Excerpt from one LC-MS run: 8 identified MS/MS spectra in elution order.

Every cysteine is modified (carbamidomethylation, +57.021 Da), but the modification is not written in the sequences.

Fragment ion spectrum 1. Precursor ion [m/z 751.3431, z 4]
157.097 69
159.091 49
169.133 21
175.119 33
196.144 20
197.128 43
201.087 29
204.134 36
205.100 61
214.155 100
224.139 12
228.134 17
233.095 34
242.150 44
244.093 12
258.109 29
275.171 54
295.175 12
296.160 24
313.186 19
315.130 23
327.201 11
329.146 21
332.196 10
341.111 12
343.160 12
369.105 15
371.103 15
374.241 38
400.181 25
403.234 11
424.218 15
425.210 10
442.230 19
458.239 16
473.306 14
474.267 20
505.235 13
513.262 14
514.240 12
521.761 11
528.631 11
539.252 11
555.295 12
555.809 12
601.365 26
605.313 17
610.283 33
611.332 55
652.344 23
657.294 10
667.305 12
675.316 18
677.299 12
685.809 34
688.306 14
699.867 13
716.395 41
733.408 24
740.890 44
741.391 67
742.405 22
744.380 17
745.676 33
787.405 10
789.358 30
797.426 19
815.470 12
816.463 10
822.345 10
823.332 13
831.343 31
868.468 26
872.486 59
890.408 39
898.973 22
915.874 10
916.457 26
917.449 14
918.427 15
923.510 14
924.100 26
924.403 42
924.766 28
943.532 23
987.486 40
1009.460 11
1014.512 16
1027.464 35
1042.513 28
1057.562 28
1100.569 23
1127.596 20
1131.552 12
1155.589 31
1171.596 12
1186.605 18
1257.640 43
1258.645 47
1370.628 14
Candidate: TMANNRPGTVIWCMGGTQHTNGNNNTR
Confidence in the match: very likely
Cleavages seen: 12 of 26
Identified fragments: 159.091 is immonium W, 175.119 is y1, 205.100 is a2, 233.095 is b2, 343.160 is y9(3+), 505.235 is y9-H2O(2+), 514.240 is y9(2+), 521.761 is b10(2+), 657.294 is y12(2+), 675.316 is y6, 677.299 is y13-NH3(2+), 685.809 is y13(2+), 789.358 is y7, 822.345 is y15-H2O(2+), 831.343 is y15(2+), 890.408 is y8, 915.874 is y16-NH3(2+), 924.100 is y25(3+), 924.403 is b17(2+), 1009.460 is y9-H2O, 1014.512 is a10, 1027.464 is y9, 1042.513 is b10, 1127.596 is a11, 1155.589 is b11, 1370.628 is y13
Likely co-fragmented peptide: QIAENAGVDGAVVAGK/2 at m/z 749.89, with 204.134 is y2, 242.150 is b2, 275.171 is y3, 313.186 is b3, 374.241 is y4, 442.230 is b4, 473.306 is y5, 601.365 is y7, 716.395 is y8, 872.486 is y10, 1057.562 is y12, 1186.605 is y13, 1257.640 is y14

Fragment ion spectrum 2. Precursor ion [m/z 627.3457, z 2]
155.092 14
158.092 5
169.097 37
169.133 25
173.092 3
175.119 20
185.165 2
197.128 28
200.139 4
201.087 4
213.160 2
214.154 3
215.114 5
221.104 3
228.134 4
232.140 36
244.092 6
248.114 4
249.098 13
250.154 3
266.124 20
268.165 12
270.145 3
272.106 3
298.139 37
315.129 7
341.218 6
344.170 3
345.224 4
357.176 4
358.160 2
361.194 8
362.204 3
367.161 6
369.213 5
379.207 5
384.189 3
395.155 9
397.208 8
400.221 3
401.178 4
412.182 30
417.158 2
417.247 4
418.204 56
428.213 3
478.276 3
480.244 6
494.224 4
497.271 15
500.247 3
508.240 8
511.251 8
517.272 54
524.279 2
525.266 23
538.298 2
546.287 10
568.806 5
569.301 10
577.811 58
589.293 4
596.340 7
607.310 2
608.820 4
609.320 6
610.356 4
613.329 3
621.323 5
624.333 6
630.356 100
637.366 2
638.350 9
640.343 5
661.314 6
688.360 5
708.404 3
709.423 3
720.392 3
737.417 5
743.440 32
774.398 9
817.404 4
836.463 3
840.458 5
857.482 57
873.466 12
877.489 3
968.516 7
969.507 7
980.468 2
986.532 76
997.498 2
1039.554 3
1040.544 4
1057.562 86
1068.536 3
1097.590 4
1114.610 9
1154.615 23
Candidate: VPAENILVGEGR
Confidence in the match: near certain
Cleavages seen: 10 of 11
Identified fragments: 158.092 is y1-NH3, 169.097 is internal PA, 169.133 is a2, 173.092 is internal AE-CO, 175.119 is y1, 185.165 is internal LV-CO, 197.128 is b2, 200.139 is internal NI-CO, 201.087 is internal AE, 213.160 is internal LV, 215.114 is y2-NH3, 228.134 is internal NI, 232.140 is y2, 244.092 is internal EN, 250.154 is b3-H2O, 268.165 is b3, 298.139 is internal PAE, 315.129 is internal AEN, 341.218 is internal NIL, 357.176 is internal ENI, 369.213 is a4, 397.208 is b4, 401.178 is y4-NH3, 412.182 is internal PAEN, 418.204 is y4, 428.213 is internal AENI, 494.224 is b5-NH3, 500.247 is y5-NH3, 511.251 is b5, 517.272 is y5, 525.266 is internal PAENI, 568.806 is y11-H2O(2+), 569.301 is y11-NH3(2+), 577.811 is y11(2+), 596.340 is a6, 607.310 is b6-NH3, 613.329 is y6-NH3, 624.333 is b6, 630.356 is y6, 638.350 is internal PAENIL, 709.423 is a7, 720.392 is b7-NH3, 737.417 is b7, 743.440 is y7, 840.458 is y8-NH3, 857.482 is y8, 968.516 is y9-H2O, 969.507 is y9-NH3, 986.532 is y9, 1039.554 is y10-H2O, 1040.544 is y10-NH3, 1057.562 is y10, 1154.615 is y11
Likely co-fragmented peptide: HQLVIDELER/2 at m/z 626.34, with 266.124 is b2, 379.207 is b3, 417.247 is y3, 478.276 is b4, 546.287 is y4, 661.314 is y5, 774.398 is y6, 873.466 is y7, 1114.610 is y9

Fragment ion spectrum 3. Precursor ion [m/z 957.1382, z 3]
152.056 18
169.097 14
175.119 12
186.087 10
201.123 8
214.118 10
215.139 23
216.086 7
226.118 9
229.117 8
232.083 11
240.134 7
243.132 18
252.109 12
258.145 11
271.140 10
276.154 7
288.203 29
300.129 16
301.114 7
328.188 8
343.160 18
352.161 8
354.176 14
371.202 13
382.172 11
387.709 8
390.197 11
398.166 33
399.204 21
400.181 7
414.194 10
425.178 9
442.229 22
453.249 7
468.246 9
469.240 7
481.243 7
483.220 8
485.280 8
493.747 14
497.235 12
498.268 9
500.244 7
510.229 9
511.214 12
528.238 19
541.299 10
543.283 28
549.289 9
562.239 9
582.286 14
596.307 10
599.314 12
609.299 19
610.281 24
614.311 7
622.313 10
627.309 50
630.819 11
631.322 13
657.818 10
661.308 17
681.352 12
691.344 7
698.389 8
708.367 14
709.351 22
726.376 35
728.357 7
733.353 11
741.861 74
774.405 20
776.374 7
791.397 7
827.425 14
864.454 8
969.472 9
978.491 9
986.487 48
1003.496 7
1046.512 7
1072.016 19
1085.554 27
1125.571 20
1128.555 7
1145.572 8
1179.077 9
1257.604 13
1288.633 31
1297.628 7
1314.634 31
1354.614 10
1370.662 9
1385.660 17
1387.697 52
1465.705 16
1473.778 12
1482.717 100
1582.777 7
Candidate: LENGVTIHNFYVPAGGDVPDREVNEK
Confidence in the match: near certain
Cleavages seen: 18 of 25
Identified fragments: 169.097 is internal PA, 186.087 is internal AGG, 201.123 is internal VT, 214.118 is internal VN, 215.139 is a2, 226.118 is internal PAG, 229.117 is internal EV, 243.132 is b2, 252.109 is internal HN, 258.145 is y2-H2O, 271.140 is internal NGV, 276.154 is y2, 301.114 is internal ENG, 343.160 is internal EVN, 387.709 is y6(2+), 390.197 is y3, 398.166 is internal PAGGD, 400.181 is internal ENGV, 414.194 is b4, 425.178 is internal NFY, 481.243 is b9-NH3(2+), 493.747 is y8(2+), 497.235 is internal PAGGDV, 500.244 is internal DREV, 543.283 is y9(2+), 562.239 is internal HNFY, 596.307 is b6-H2O, 614.311 is b6, 657.818 is y12(2+), 733.353 is y14-NH3(2+), 741.861 is y14(2+), 774.405 is y6, 791.397 is y15(2+), 864.454 is b8, 969.472 is y8-NH3, 978.491 is b9, 986.487 is y8, 1003.496 is y18(2+), 1072.016 is y19(2+), 1085.554 is y9, 1125.571 is b10, 1128.555 is y20(2+), 1179.077 is y21(2+), 1257.604 is y11, 1288.633 is b11, 1297.628 is b24(2+), 1314.634 is y12, 1370.662 is b12-NH3, 1385.660 is y13, 1387.697 is b12, 1465.705 is y14-NH3, 1482.717 is y14

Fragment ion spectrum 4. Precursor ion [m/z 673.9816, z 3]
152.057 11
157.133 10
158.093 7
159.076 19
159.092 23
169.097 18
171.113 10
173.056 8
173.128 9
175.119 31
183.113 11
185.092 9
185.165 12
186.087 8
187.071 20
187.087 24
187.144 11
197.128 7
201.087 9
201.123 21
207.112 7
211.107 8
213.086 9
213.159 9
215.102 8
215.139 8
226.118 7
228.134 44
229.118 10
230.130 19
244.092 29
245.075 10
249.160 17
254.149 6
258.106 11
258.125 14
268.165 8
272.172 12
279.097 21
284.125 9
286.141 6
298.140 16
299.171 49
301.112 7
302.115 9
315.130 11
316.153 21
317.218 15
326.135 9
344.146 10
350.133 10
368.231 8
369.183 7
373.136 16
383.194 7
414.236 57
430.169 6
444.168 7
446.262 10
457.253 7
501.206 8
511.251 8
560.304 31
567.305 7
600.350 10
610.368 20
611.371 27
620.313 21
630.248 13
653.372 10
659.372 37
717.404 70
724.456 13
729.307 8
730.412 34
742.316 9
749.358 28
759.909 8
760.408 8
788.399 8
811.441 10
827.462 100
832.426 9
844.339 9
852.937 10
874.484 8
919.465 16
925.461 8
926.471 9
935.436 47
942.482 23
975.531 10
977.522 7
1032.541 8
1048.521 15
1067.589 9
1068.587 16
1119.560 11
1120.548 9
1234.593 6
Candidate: AWDGAEVDAYDPAVNEGLK
Confidence in the match: near certain
Cleavages seen: 13 of 18
Identified fragments: 159.092 is immonium W, 230.130 is a2, 244.092 is internal DGA, 258.106 is internal GAE, 258.125 is b2, 268.165 is internal PAV, 284.125 is internal DPA, 286.141 is internal VDA, 301.112 is internal NEG, 317.218 is y3, 326.135 is internal EVD-H2O, 344.146 is internal EVD, 350.133 is internal DAY, 373.136 is internal DGAE, 383.194 is internal DPAV, 414.236 is y8(2+), 430.169 is b4, 446.262 is y4, 501.206 is b5, 511.251 is internal PAVNE, 560.304 is y5, 630.248 is b6, 659.372 is y6, 729.307 is b7, 730.412 is y7, 827.462 is y8, 844.339 is b8, 925.461 is y9-NH3, 926.471 is y9-NH3 M+1, 942.482 is y9

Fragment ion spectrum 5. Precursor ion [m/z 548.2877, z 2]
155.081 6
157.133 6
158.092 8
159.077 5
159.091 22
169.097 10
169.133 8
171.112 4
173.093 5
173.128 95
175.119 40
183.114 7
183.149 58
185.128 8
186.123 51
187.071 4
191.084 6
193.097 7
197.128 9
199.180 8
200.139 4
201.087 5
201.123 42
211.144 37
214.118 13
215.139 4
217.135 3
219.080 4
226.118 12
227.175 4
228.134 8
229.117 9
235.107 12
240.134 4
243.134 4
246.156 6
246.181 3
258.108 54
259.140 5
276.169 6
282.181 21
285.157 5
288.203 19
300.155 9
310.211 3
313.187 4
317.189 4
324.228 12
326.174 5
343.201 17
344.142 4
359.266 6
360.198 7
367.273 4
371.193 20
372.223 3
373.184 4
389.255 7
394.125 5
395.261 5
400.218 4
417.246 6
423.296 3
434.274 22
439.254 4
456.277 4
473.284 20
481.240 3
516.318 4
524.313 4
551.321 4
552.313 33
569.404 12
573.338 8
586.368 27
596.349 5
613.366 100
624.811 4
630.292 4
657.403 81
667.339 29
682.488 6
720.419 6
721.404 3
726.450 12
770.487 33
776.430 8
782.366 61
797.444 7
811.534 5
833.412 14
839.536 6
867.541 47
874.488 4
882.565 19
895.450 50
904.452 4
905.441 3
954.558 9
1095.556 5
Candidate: SLIDDYLTR
Confidence in the match: near certain
Cleavages seen: 7 of 8
Identified fragments: 158.092 is y1-NH3, 173.128 is a2, 175.119 is y1, 183.114 is b2-H2O, 201.123 is b2, 259.140 is y2-NH3, 276.169 is y2, 344.142 is internal IDD, 372.223 is y3-NH3, 389.255 is y3, 394.125 is internal DDY, 552.313 is y4, 667.339 is y5, 782.366 is y6, 895.450 is y7
Likely co-fragmented peptide: AGVPLALLNAR/2 at m/z 547.84, with 228.134 is b3, 246.156 is y2, 360.198 is y3, 473.284 is y4, 586.368 is y5, 657.403 is y6, 770.487 is y7, 867.541 is y8

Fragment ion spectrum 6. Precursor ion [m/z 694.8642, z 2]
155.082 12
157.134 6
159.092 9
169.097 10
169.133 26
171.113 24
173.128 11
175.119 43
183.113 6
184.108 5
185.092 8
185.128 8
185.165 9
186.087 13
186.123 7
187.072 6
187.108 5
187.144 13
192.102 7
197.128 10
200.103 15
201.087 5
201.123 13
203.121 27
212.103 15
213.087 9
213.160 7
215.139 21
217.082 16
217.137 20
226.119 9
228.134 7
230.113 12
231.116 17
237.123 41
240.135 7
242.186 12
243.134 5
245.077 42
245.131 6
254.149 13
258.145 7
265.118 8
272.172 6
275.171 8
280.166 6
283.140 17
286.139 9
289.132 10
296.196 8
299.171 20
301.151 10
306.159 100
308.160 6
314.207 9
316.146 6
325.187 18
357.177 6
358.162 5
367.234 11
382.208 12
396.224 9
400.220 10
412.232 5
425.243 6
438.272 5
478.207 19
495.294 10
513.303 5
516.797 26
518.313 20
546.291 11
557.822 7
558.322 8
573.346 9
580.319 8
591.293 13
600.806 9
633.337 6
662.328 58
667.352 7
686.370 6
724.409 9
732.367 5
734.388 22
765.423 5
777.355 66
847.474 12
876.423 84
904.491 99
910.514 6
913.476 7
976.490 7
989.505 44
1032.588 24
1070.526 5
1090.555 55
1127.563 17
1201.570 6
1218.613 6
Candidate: VAQTLVDALGDMR
Confidence in the match: near certain
Cleavages seen: 10 of 12
Identified fragments: 171.113 is b2, 175.119 is y1, 283.140 is internal AQT-H2O, 286.139 is internal VDA, 289.132 is y2-NH3, 296.196 is internal TLV-H2O, 299.171 is b3, 301.151 is internal AQT, 306.159 is y2, 314.207 is internal TLV, 357.177 is internal DALG, 382.208 is b4-H2O, 400.220 is b4, 478.207 is y4, 495.294 is b5-H2O, 513.303 is b5, 591.293 is y5, 600.806 is y11-H2O(2+), 662.328 is y6, 777.355 is y7, 876.423 is y8, 989.505 is y9, 1090.555 is y10, 1218.613 is y11
Likely co-fragmented peptide: DELKGLTDVLMR/2 at m/z 695.37, with 245.077 is b2, 358.162 is b3, 518.313 is y4, 633.337 is y5, 734.388 is y6, 847.474 is y7, 904.491 is y8, 1032.588 is y9

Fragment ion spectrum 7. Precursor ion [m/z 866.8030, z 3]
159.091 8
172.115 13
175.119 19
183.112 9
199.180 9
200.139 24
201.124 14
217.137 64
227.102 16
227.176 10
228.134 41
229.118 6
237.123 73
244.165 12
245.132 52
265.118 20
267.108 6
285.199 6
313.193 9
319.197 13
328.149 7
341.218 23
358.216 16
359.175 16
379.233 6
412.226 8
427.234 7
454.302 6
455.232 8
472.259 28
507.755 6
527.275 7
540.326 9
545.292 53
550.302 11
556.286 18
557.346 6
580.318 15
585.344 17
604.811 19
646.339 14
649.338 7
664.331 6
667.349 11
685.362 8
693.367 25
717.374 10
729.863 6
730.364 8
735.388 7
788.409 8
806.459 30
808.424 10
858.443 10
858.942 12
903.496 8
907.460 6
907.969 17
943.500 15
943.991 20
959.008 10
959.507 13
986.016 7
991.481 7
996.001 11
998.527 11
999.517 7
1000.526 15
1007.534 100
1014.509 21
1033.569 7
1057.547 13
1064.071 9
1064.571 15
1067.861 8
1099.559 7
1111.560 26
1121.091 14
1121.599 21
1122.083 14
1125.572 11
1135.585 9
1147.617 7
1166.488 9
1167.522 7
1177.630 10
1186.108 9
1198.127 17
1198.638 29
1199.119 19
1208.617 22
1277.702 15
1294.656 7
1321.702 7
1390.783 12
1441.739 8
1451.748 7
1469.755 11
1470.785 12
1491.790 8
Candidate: MLLNLPPAVRGDLPPPEAATPETAK
Confidence in the match: near certain
Cleavages seen: 14 of 24
Identified fragments: 199.180 is internal LL-CO, 200.139 is y2-H2O, 201.124 is y2-NH3, 217.137 is a2, 227.102 is internal PE, 227.176 is internal LL, 228.134 is internal LN, 229.118 is internal DL, 245.132 is b2, 319.197 is y3, 328.149 is internal TPE, 341.218 is internal LLN, 358.216 is b3, 379.233 is internal LPPA, 454.302 is internal LLNL, 455.232 is b4-NH3, 472.259 is b4, 507.755 is y10(2+), 545.292 is y5, 556.286 is y11(2+), 557.346 is a5, 585.344 is b5, 604.811 is y12(2+), 646.339 is y6, 717.374 is y7, 788.409 is y8, 959.008 is y19(2+), 959.507 is y19(2+) M+1, 998.527 is y20-H2O(2+), 1007.534 is y20(2+), 1014.509 is y10, 1064.071 is y21(2+), 1064.571 is y21(2+) M+1, 1111.560 is y11, 1121.091 is y22(2+), 1121.599 is y22(2+) M+1, 1177.630 is y23(2+), 1208.617 is y12, 1277.702 is b12, 1321.702 is y13, 1390.783 is b13

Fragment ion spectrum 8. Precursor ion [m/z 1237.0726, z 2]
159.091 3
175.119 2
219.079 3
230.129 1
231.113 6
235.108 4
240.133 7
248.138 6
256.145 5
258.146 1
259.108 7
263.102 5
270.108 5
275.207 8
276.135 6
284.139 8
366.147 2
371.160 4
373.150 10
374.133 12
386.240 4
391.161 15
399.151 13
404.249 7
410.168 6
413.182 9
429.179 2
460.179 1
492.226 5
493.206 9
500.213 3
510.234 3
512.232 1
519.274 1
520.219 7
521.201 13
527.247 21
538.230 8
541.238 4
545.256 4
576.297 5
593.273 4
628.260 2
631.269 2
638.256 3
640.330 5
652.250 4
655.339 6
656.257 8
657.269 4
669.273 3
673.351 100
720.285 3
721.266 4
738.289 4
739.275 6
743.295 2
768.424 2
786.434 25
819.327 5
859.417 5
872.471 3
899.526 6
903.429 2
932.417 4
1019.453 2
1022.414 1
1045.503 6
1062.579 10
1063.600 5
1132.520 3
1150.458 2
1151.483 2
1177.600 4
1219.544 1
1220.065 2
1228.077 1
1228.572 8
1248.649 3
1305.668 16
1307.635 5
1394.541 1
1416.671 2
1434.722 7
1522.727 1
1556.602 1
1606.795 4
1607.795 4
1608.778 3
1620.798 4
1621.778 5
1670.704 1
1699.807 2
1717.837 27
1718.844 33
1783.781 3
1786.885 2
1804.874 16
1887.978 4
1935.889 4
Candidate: QFDFMSPWEGADYILPGDEKK
Confidence in the match: near certain
Cleavages seen: 18 of 20
Identified fragments: 159.091 is immonium W, 219.079 is internal MS, 235.108 is internal FD-CO, 240.133 is internal EK-H2O, 248.138 is a2, 256.145 is internal PW-CO, 258.146 is internal EK, 259.108 is b2-NH3, 263.102 is internal FD, 270.108 is internal PGD, 275.207 is y2, 276.135 is b2, 284.139 is internal PW, 366.147 is internal FMS, 373.150 is b3-H2O, 374.133 is b3-NH3, 386.240 is y3-H2O, 391.161 is b3, 399.151 is internal PGDE, 404.249 is y3, 410.168 is internal FDF, 413.182 is internal PWE, 500.213 is internal SPWE, 510.234 is a4, 519.274 is y4, 520.219 is b4-H2O, 521.201 is b4-NH3, 527.247 is internal PGDEK, 538.230 is b4, 541.238 is internal PWEGA, 576.297 is y5, 652.250 is b5-NH3, 655.339 is y6-H2O, 669.273 is b5, 673.351 is y6, 738.289 is b6-H2O, 739.275 is b6-NH3, 768.424 is y7-H2O, 786.434 is y7, 859.417 is y15(2+), 899.526 is y8, 1022.414 is b8-NH3, 1062.579 is y9, 1150.458 is b9-H2O, 1177.600 is y10, 1228.077 is precursor-H2O(2+), 1228.572 is precursor-NH3(2+), 1248.649 is y11, 1305.668 is y12, 1394.541 is b12-NH3, 1434.722 is y13, 1556.602 is b13-H2O, 1620.798 is y14, 1670.704 is b14-NH3, 1699.807 is y15-H2O, 1717.837 is y15, 1718.844 is y15 M+1, 1783.781 is b15-NH3, 1786.885 is y16-H2O, 1804.874 is y16, 1935.889 is y17

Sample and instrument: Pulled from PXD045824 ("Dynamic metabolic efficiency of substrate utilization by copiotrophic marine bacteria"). Species in the dataset: Alteromonas macleodii and Ruegeria pomeroyi DSS-3. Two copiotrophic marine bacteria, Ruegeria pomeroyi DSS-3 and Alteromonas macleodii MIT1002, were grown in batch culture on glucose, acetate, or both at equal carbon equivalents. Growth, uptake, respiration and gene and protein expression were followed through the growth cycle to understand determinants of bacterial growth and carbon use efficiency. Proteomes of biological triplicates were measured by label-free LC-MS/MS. The sample: strain: DSS-3; material: cells; medium: glucose + acetate. Proteins were subjected to digestion with trypsin. MS/MS acquired on Orbitrap Fusion.